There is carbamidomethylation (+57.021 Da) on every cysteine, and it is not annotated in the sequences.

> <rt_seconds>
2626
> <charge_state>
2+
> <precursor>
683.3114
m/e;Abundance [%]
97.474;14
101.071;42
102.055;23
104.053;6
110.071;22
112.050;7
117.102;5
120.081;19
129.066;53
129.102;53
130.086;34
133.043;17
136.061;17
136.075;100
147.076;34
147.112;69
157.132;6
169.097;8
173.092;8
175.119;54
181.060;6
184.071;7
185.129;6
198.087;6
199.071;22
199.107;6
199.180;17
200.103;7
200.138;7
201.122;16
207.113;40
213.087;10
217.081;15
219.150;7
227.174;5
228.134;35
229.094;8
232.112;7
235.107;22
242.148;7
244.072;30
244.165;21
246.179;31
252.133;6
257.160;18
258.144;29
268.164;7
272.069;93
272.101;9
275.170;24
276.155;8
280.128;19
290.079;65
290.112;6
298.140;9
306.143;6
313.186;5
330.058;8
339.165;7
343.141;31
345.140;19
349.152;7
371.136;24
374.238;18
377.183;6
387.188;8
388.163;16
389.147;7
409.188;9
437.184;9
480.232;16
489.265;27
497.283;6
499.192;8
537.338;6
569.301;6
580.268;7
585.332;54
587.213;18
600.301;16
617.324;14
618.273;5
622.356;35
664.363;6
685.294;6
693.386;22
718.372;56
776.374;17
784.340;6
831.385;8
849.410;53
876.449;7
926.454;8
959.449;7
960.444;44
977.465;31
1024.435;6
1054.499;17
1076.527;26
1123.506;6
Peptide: ECVQMTQDVQK (prob. 0.99)
PTMs: only the fixed ones
Formula: C54H92N16O21S2
Theoretical neutral mass: 1364.6064 Da
Intensity explained: 44%
Bonds covered: 9 of 10
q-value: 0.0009
From protein: ATP-dependent 6-phosphofructokinase, platelet type (Pfkp, Q9WUA3)
Residues: 358-368
Order not fixed by the main ion series: E1-C2
Fragment ions: 101.071 = immonium Q; 102.055 = a1; 104.053 = immonium M; 129.102 = y1-H2O; 130.086 = y1-NH3; 133.043 = immonium C(cam); 147.112 = y1; 257.160 = y2-H2O; 258.144 = y2-NH3; 272.069 = b2-H2O; 275.170 = y2; 290.079 = b2; 345.140 = internal TQD; 371.136 = b3-H2O; 374.238 = y3; 388.163 = internal CVQ; 389.147 = b3; 480.232 = y8-H2O^2; 489.265 = y4; 499.192 = b4-H2O; 600.301 = y5-NH3; 617.324 = y5; 718.372 = y6; 849.410 = y7; 959.449 = y8-H2O; 960.444 = y8-NH3; 977.465 = y8; 1076.527 = y9

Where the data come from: The sample derives from Mus musculus. Sample details: genotype: wild type. The digesting enzyme was trypsin. For these measurements the instrument was Q Exactive Plus and fragmentation was done by HCD.